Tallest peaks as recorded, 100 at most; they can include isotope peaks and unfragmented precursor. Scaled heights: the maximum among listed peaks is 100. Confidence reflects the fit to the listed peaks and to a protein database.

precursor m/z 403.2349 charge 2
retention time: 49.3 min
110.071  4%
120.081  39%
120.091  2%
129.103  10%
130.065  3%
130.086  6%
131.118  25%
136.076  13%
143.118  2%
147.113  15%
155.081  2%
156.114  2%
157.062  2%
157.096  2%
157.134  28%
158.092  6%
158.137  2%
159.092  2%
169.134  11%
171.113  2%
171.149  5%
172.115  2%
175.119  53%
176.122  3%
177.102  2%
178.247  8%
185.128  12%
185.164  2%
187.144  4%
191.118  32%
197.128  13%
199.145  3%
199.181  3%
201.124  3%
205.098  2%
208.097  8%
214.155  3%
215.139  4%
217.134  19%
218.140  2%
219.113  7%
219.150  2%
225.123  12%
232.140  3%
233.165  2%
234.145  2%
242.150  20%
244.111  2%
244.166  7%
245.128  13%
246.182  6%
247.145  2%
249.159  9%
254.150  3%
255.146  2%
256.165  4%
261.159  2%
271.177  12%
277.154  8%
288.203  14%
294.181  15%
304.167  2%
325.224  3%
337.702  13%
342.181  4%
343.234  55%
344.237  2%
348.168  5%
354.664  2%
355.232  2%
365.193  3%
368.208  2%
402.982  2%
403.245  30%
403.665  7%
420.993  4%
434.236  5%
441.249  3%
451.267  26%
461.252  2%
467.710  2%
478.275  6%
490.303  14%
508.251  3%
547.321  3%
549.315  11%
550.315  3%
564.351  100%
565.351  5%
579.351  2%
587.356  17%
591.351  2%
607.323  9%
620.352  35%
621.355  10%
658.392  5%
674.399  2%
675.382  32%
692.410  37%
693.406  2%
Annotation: 147.11 y1 +K, 246.18 y2 +V, 343.23 y3 +P, 490.30 y4 +F, 587.36 y5 +P, 294.18 y5 2+, 658.39 y6 +A, 219.11 b2 +FA, 129.10 y1-H2O, 130.09 y1-NH3, 325.22 y3-H2O, 191.12 a2, 342.18 internal PFP, 441.25 internal PFPV, 120.08 immonium F, 344.24 y3 iso1
Match: FAPFPVK
ID confidence: near certain, 99%
Calculated mass: 804.4534 Da | Bonds covered: 6 of 6 | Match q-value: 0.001 | Observed mass: 804.455 Da | Stretches of unproven order: none

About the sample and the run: Sample from Moorella thermoacetica ATCC 39073. Experimental condition: strain: ATCC 39073. The digesting enzyme was trypsin. Fragmentation: HCD; instrument: Orbitrap Fusion Lumos.